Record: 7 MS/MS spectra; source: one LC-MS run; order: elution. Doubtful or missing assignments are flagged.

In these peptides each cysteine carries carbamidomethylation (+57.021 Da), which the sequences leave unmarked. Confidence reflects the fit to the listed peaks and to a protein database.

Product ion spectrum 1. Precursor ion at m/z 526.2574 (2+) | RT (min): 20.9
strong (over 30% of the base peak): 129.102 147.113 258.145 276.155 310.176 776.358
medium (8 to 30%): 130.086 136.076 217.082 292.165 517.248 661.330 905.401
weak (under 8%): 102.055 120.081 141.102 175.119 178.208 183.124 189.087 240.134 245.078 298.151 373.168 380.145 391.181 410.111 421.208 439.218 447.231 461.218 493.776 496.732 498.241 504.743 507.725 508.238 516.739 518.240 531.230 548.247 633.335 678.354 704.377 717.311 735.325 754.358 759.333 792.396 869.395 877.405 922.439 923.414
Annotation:
y1 +K: 147.113
y2 +E: 276.155
y3 +D: 391.181
y6 +YSI: 754.358
y7 +D: 869.395
b1 +[+26.0157]-R: 183.124
b2 +D: 298.151
b3 +Y: 461.218
b4 +S: 548.247
b5 +I: 661.330
b6 +D: 776.358
b7 +E: 905.401
y1-H2O: 129.102
y1-NH3: 130.086
y2-H2O: 258.145
y3-H2O: 373.168
b6-NH3: 759.333
a5: 633.335
a7: 877.405
prec-H2O^2: 517.248
int(DE-CO): 217.082
int(DE): 245.078
imm. E: 102.055
imm. Y: 136.076
Suggested sequence: [+26.0157]-RDYSIDEK - good, 85%; something else - speculative, 15%
Share of listed intensity explained: 70%; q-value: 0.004

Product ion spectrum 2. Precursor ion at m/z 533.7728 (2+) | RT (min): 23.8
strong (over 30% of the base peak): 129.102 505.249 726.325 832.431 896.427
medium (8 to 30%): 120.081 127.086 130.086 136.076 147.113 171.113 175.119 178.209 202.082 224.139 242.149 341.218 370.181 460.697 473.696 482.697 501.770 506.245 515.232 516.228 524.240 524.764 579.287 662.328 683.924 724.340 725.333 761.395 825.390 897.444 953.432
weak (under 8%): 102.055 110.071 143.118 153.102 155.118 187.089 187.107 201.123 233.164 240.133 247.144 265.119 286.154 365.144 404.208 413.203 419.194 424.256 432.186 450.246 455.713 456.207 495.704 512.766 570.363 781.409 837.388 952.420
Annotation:
y1 +R: 175.119
y3 +QF: 450.246
y4 +E: 579.287
y5 +M[+15.9949]: 726.325
y6 +V: 825.390
y6^2: 413.203
y7 +A: 896.427
b1 +[+42.0106]-K: 171.113
b2 +A: 242.149
b3 +V: 341.218
y5-CH4SO: 662.328
y6-CH4SO: 761.395
y7-CH4SO: 832.431
b2-H2O: 224.139
b4-CH4SO: 424.256
a1: 143.118
prec-CH4SO^2: 501.770
prec-H2O^2: 524.764
imm. E: 102.055
imm. F: 120.081
Suggested sequence: [+42.0106]-KAVM[+15.9949]EQFR - good, 90%
Share of listed intensity explained: 39%; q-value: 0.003

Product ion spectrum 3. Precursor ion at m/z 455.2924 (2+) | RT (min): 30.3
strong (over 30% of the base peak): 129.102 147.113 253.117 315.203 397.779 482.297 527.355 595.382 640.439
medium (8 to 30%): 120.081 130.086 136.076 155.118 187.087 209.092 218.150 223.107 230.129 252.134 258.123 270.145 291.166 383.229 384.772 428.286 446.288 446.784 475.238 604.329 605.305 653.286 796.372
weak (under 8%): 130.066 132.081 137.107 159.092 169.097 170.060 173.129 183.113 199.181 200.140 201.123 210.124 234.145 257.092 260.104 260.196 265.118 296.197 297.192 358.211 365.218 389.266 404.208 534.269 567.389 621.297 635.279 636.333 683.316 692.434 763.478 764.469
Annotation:
y1 +K: 147.113
y2 +A: 218.150
y3 +P: 315.203
y4 +L: 428.286
y5 +V: 527.355
y6 +L: 640.439
y7^2 +K: 384.772
b2 +[+26.0157]-DK: 270.145
b3 +L: 383.229
b4 +V: 482.297
b5 +L: 595.382
b6 +P: 692.434
b7 +A: 763.478
y1-H2O: 129.102
y1-NH3: 130.086
y2-H2O: 200.140
y2-NH3: 201.123
y3-H2O: 297.192
b2-H2O: 252.134
b2-NH3: 253.117
b3-H2O: 365.218
a5: 567.389
prec-H2O^2: 446.288
int(PA): 169.097
Suggested sequence: [+26.0157]-DKLVLPAK - good, 90%
Share of listed intensity explained: 63%; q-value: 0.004

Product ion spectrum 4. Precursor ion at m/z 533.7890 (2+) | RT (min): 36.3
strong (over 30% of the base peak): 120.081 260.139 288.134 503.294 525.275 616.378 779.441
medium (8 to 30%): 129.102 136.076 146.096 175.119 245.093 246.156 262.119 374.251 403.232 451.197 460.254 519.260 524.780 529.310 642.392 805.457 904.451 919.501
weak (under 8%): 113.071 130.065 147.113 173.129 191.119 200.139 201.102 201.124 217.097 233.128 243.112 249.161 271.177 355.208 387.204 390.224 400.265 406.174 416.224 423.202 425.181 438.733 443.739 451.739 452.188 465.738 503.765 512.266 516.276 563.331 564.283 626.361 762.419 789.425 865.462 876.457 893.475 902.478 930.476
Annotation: -
Suggested sequence: no peptide assigned

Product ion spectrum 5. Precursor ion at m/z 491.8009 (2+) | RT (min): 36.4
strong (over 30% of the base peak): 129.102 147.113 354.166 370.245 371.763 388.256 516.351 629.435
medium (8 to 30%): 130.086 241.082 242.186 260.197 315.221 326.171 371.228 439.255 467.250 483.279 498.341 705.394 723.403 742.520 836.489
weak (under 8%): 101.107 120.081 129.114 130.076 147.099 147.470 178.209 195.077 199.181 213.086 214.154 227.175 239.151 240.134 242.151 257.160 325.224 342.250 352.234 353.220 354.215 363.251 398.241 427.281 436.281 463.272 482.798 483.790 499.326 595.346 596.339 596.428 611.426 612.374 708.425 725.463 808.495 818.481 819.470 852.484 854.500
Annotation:
y1 +K: 147.113
y2 +L: 260.197
y3 +Q: 388.256
y4 +K: 516.351
y5 +L: 629.435
y5^2: 315.221
y6 +L: 742.520
y6^2: 371.763
y7^2 +E[-18.0106]: 427.281
b2 +EE[-18.0106]: 241.082
b3 +L: 354.166
b4 +L: 467.250
b5 +K: 595.346
b6 +Q: 723.403
b7 +L: 836.489
y1-H2O: 129.102
y1-NH3: 130.086
y2-H2O: 242.186
y3-H2O: 370.245
y3-NH3: 371.228
y4-H2O: 498.341
y4-NH3: 499.326
y6-NH3^2: 363.251
b6-H2O: 705.394
b7-H2O: 818.481
b7-NH3: 819.470
a2: 213.086
a3: 326.171
a4: 439.255
a7: 808.495
prec-H2O^2: 482.798
int(LL-CO): 199.181
int(QL-CO): 214.154
int(LL): 227.175
int(QL): 242.151
int(KQ): 257.160
imm. K: 101.107
Suggested sequence: EE[-18.0106]LLKQLK - tentative, 55%; E[-18.0106]ELLKQLK - speculative, 35%

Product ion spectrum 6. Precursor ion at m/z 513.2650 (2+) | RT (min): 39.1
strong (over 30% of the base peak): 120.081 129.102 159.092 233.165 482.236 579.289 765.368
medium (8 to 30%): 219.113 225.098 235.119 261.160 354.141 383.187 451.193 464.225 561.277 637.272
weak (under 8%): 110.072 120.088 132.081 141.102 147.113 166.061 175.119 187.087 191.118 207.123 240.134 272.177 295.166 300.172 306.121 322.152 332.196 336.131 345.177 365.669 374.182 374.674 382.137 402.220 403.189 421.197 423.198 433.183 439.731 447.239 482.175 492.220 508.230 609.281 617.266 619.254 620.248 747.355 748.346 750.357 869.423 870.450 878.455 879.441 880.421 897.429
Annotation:
y1 +K: 147.113
y3 +SE[-18.0106]: 345.177
y4 +H: 482.236
y5 +P: 579.289
y6 +W: 765.368
y6^2: 383.187
y7 +L: 878.455
y7^2: 439.731
b2 +FL: 261.160
b3 +W: 447.239
y1-H2O: 129.102
y2-H2O: 240.134
y4-H2O: 464.225
y5-H2O: 561.277
y6-H2O: 747.355
y6-NH3: 748.346
y6-H2O^2: 374.182
y6-NH3^2: 374.674
a2: 233.165
int(PH-CO): 207.123
int(HS): 225.098
int(PH): 235.119
int(LW-CO): 272.177
int(LW): 300.172
int(PHS): 322.152
int(HSE[-18.0106]): 336.131
int(WPH): 421.197
int(PHSE[-18.0106]): 433.183
int(WPHS): 508.230
imm. H: 110.072
imm. F: 120.081
imm. W: 159.092
Suggested sequence: FLWPHSE[-18.0106]K - fair, 75%; FLWPHS[-18.0106]EK - speculative, 10%; something else - speculative, 15%

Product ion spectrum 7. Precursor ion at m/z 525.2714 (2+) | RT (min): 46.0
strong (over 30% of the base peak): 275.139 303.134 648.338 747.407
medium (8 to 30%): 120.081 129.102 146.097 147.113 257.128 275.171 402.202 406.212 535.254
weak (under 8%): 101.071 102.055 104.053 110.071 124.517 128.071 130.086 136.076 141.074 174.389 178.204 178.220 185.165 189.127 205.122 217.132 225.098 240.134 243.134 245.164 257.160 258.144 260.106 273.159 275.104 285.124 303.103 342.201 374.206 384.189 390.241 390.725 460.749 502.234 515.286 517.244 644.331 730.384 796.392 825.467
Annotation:
y1 +K: 147.113
y2 +Q: 275.171
y3 +M: 406.212
y4 +E: 535.254
y5 +L: 648.338
y6 +V: 747.407
y6^2: 374.206
b2 +[+26.0157]-EF: 303.134
b3 +V: 402.202
b4 +L: 515.286
b5 +E: 644.331
y1-H2O: 129.102
y1-NH3: 130.086
y2-H2O: 257.160
y2-NH3: 258.144
y4-H2O: 517.244
y6-NH3: 730.384
b2-H2O: 285.124
b3-H2O: 384.189
a1: 128.071
a2: 275.139
int(LE): 243.134
int(MQ): 260.106
int(VLE): 342.201
int(LEMQ): 502.234
imm. Q: 101.071
imm. E: 102.055
imm. M: 104.053
imm. F: 120.081
Suggested sequence: [+26.0157]-EFVLEMQK - fair, 75%; something else - speculative, 25%

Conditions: Experimental condition: run type: standard; material: synthetic tryptic peptide pool. The instrument was Orbitrap Fusion ETD, and the fragmentation method was HCD. These are synthetic peptides, not a digest.